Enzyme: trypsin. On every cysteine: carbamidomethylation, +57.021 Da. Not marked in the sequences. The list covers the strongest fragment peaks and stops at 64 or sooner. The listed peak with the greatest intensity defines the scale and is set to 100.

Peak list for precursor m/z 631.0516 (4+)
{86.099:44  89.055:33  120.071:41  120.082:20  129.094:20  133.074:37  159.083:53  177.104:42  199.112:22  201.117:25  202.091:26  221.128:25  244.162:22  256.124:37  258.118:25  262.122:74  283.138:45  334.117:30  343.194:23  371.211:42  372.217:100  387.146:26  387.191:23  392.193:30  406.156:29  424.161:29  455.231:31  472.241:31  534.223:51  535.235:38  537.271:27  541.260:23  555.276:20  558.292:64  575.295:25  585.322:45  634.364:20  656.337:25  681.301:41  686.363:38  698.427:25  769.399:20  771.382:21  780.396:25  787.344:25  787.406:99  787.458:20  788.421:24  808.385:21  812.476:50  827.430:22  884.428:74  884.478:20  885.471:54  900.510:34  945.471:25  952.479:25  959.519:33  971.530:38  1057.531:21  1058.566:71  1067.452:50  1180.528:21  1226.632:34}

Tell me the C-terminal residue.
The residue is lysine (K).

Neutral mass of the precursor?
The value is 2520.177 Da, the product of (m/z − 1.00728) and 4.

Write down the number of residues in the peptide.
Residue count: 21.

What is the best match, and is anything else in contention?
  SLWM[+15.9949]FEEQIDPASALTQWPQK, probability 99%

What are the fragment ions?
372.217 y(3), 787.406 y(6), 1058.566 y(9), 1067.452 b(8), 86.099 imm. L/I, 681.301 b(5), 686.363 y(5), 971.530 y(8), 900.510 y(7), 1226.632 y(11), 1180.528 b(9), 120.082 imm. F, 769.399 y(6)-H2O

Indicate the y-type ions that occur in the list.
y3, y5, y6, y7, y8, y9 and y11.

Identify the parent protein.
4Fe-4S binding protein (HG562_05380, A0AAE7TRJ9, Helicobacter pylori), residues 104 to 124.

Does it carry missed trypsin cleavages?
No missed cleavages.

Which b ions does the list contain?
b5, b8 and b9.